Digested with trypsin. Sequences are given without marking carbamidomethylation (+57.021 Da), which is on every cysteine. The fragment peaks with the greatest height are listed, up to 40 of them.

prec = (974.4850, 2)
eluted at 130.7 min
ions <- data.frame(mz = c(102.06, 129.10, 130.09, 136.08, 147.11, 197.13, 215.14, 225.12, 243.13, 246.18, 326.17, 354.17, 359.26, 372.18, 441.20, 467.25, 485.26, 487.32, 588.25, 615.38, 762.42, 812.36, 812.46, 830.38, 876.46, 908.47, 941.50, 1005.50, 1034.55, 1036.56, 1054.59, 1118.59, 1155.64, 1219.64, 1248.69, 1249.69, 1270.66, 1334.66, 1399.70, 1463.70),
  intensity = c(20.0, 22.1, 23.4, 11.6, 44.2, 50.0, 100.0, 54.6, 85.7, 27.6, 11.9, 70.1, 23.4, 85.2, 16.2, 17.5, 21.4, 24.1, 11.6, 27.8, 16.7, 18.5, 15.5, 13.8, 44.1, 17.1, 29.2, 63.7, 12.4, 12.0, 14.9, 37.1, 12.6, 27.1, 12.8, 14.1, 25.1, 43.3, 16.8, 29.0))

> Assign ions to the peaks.
y1 at 147.11 | y2 at 246.18 | y3 at 359.26 | y4 at 487.32 | y6 at 615.38 | y7 at 762.42 | y8 at 876.46 | y9 at 1005.50 | y10 at 1118.59 | y11 at 1219.64 | y12 at 1334.66 | y13 at 1463.70 | b2 at 243.13 | b3 at 372.18 | b4 at 485.26 | b7 at 830.38 | y1-18 at 129.10 | y1-17 at 130.09 | y8-64 at 812.46 | y9-64 at 941.50 | y10-64 at 1054.59 | y12-64 at 1270.66 | y13-64 at 1399.70 | b2-18 at 225.12 | b3-18 at 354.17 | b4-18 at 467.25 | b7-18 at 812.36 | a1 at 102.06 | a2 at 215.14

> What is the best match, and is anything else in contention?
EIELEDTLENM[Oxidation]GAQLVK 99%

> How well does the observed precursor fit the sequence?
The theoretical value, m/z 974.4826, yields a relative error of +2.4 ppm.

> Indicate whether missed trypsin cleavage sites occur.
It has none.

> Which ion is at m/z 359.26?
That's y3 at m/z 359.26, in other words the last 3 residues (LVK), charge 1+.